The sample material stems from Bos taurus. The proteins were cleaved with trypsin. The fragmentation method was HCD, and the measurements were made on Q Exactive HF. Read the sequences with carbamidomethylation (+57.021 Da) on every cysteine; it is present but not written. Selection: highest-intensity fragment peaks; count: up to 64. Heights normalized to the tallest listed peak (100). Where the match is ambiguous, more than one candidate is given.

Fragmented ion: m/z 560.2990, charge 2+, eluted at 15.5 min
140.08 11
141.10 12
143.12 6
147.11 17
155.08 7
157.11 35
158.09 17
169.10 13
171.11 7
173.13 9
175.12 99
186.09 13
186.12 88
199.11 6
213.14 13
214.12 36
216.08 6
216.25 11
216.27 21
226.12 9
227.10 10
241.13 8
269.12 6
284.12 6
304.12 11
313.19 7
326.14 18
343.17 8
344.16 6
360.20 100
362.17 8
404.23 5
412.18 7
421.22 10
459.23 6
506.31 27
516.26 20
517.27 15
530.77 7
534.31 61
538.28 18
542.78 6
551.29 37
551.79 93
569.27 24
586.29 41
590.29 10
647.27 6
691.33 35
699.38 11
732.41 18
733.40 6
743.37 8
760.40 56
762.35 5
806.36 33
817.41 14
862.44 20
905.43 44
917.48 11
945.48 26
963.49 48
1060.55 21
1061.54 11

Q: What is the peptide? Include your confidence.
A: RTYIPEGQR
Probability: 99%

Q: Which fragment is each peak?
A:
  157.11 y1-H2O
  158.09 y1-NH3
  175.12 y1
  186.09 internal GQ
  199.11 internal PE-CO
  227.10 internal PE
  241.13 b2-NH3
  284.12 internal PEG
  343.17 y3-NH3
  360.20 y3
  412.18 internal PEGQ
  421.22 b3
  506.31 a4
  517.27 b4-NH3
  534.31 b4
  551.29 parent-H2O^2+
  551.79 parent-NH3^2+
  569.27 y5-NH3
  586.29 y5
  699.38 y6
  732.41 a6
  743.37 b6-NH3
  760.40 b6
  817.41 b7
  862.44 y7
  917.48 a8
  945.48 b8
  963.49 y8

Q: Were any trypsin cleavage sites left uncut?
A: After R1; 1 in total.